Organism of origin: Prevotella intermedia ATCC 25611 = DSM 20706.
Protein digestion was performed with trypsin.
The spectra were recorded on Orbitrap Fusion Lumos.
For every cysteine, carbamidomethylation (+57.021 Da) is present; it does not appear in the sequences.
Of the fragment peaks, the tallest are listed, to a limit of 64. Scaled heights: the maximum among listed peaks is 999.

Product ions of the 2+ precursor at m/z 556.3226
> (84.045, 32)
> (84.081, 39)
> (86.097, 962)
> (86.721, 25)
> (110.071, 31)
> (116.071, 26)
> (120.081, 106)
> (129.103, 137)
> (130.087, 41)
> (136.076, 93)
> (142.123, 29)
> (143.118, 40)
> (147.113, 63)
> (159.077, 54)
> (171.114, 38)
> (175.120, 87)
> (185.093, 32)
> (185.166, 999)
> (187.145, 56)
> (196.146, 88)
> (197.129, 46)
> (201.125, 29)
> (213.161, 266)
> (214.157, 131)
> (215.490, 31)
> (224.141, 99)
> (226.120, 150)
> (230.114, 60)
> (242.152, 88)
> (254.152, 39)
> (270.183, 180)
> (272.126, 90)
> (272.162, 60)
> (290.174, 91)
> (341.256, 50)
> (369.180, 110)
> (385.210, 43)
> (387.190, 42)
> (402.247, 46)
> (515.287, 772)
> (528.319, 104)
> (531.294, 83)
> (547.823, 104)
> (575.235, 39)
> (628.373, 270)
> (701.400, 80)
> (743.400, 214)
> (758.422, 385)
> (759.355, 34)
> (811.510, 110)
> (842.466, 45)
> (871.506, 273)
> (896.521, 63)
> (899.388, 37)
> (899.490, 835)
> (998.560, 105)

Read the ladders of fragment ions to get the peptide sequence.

The 2+ precursor ion, m/z 556.3226, has neutral mass 1110.631 Da.

y ladder (C-terminus first), start = water + proton (19.018):
y1 147.113: +128.095 = K
y2 290.174: +143.061 = E(+14.02)
y4 515.287: +225.113 = possibly P + Q (order not shown)
y5 628.373: +113.086 = L/I
y6 743.400: +115.027 = D
y7 842.466: +99.066 = V
y8 899.490: +57.024 = G
y9 998.560: +99.070 = V
The gap from the last y ion to the whole peptide (MH+) is 113.08, which corresponds to L/I

In the b series, reading runs from the N-terminus and begins at a proton (1.007):
b2 213.161: +212.154 = possibly L/I + V (order not shown)
b3 270.183: +57.022 = G

What the steps support is LVGVDL<225.113>E[Methyl]K; they leave the rest open. L stands for leucine or isoleucine, which have the same mass.

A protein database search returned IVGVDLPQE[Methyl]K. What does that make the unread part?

225.113 Da is PQ, whose residues add up to 225.111.
The peptide's calculated mass is 1110.628 Da.

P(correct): 90%
Peaks accounted for:
- 84.045: imm. Q-17
- 84.081: imm. K-17
- 86.097: imm. L/I
- 129.103: y1-18
- 130.087: y1-17
- 147.113: y1
- 185.166: a2
- 213.161: b2
- 226.120: internal PQ
- 270.183: b3
- 272.126: internal QE[Methyl]
- 272.162: y2-18
- 290.174: y2
- 369.180: internal PQE[Methyl]
- 385.210: internal GVDL
- 515.287: y4
- 628.373: y5
- 743.400: y6
- 842.466: y7
- 899.490: y8
- 998.560: y9